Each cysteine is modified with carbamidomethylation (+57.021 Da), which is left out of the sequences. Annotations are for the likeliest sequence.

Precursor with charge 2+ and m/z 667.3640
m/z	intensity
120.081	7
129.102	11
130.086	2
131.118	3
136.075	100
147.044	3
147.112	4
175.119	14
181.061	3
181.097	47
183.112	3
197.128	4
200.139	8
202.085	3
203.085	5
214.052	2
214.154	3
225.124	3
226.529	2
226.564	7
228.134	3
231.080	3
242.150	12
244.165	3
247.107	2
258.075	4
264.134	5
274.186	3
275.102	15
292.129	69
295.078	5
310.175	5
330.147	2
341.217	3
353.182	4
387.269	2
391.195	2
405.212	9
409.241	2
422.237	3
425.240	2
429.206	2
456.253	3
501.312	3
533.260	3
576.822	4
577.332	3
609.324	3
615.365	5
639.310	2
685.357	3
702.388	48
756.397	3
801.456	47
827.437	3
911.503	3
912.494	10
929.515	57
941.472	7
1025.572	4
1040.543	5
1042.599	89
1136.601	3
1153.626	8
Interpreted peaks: immonium Y (136.075) | y1 (175.119) | internal-QV-CO (200.139) | internal-QL-CO (214.154) | internal-QV (228.134) | internal-QL (242.150) | a2 (264.134) | y2 (274.186) | b2-NH3 (275.102) | b2 (292.129) | internal-LQV (341.217) | y3 (387.269) | b3 (405.212) | internal-QVSN (429.206) | y8-H2O^2 (456.253) | y4 (501.312) | y10-H2O^2 (576.822) | y6-NH3 (685.357) | y6 (702.388) | y7 (801.456) | y8-H2O (911.503) | y8-NH3 (912.494) | y8 (929.515) | y9-NH3 (1025.572) | y9 (1042.599) | y10-NH3 (1153.626)
Top candidate: YQLQVSNNLVR (high)
Mods: none
Elemental formula: C58H96N18O18
Explained intensity: 74%
Source protein: Methyl-accepting transducer domain-containing protein (Ferpe_1331, H9UD15)
Residues whose order the peaks leave open: Y1-Q2, S6-N7
Likely interfering peptide: M[Oxidation]M[Oxidation]VNAFAEVYK, 2+, precursor 667.81. Ions: y1 (147.112) | b2 (295.078) | y2 (310.175) | y3 (409.241) | y5 (609.324) | y8 (941.472) | y9 (1040.543)

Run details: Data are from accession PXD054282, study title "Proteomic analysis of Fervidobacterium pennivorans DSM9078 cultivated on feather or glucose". Species of origin: Fervidobacterium pennivorans DSM 9078. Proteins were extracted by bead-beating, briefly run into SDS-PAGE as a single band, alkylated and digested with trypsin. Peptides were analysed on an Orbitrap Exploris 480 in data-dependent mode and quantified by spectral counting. The sample: strain: DSM 9078; genome: CP003260. Protein digestion was performed with trypsin. Analysis was carried out on Orbitrap Exploris 480.